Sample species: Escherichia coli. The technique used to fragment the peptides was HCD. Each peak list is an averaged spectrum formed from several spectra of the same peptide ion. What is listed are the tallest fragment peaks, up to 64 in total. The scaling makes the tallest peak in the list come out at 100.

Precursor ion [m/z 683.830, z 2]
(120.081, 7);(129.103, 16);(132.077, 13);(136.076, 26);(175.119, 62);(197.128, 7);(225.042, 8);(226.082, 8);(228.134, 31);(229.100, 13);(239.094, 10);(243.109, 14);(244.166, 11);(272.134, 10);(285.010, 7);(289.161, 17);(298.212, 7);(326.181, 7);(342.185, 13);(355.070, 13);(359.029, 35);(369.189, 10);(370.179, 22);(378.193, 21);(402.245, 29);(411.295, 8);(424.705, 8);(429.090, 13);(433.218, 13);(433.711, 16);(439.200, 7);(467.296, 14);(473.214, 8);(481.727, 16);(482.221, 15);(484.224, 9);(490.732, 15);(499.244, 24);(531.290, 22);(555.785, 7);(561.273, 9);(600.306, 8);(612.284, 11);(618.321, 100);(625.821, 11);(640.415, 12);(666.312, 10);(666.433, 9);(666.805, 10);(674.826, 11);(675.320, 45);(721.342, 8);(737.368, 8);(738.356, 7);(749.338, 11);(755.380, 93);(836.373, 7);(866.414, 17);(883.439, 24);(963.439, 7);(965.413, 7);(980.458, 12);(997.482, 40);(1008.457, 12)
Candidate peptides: {"C(pyrocam)LINQHSEINR": "high"}
Modifications: cyclised carbamidomethylation on C1
Monoisotopic mass: 1365.6459 Da
Matched intensity: 69%
Bonds covered: 9 of 10
Residues the ladder does not order: C1-L2
Peaks accounted for:
(120.081, 7) none;(129.103, 16) none;(132.077, 13) none;(136.076, 26) none;(175.119, 62) y1;(197.128, 7) none;(225.042, 8) none;(226.082, 8) none;(228.134, 31) int(IN);(229.100, 13) a2;(239.094, 10) none;(243.109, 14) int(NQ);(244.166, 11) none;(272.134, 10) y2-NH3;(285.010, 7) none;(289.161, 17) y2;(298.212, 7) none;(326.181, 7) none;(342.185, 13) a3;(355.070, 13) none;(359.029, 35) none;(369.189, 10) y6-H2O(2+);(370.179, 22) b3;(378.193, 21) y6(2+);(402.245, 29) y3;(411.295, 8) none;(424.705, 8) none;(429.090, 13) none;(433.218, 13) y7-H2O(2+);(433.711, 16) y7-NH3(2+);(439.200, 7) none;(467.296, 14) none;(473.214, 8) none;(481.727, 16) none;(482.221, 15) none;(484.224, 9) b4;(490.732, 15) y8-NH3(2+);(499.244, 24) y8(2+);(531.290, 22) y4;(555.785, 7) y9(2+);(561.273, 9) none;(600.306, 8) y5-H2O;(612.284, 11) b5;(618.321, 100) y5;(625.821, 11) none;(640.415, 12) none;(666.312, 10) none;(666.433, 9) none;(666.805, 10) none;(674.826, 11) precursor-H2O(2+);(675.320, 45) precursor-NH3(2+);(721.342, 8) a6;(737.368, 8) y6-H2O;(738.356, 7) y6-NH3;(749.338, 11) b6;(755.380, 93) y6;(836.373, 7) b7;(866.414, 17) y7-NH3;(883.439, 24) y7;(963.439, 7) none;(965.413, 7) b8;(980.458, 12) y8-NH3;(997.482, 40) y8;(1008.457, 12) none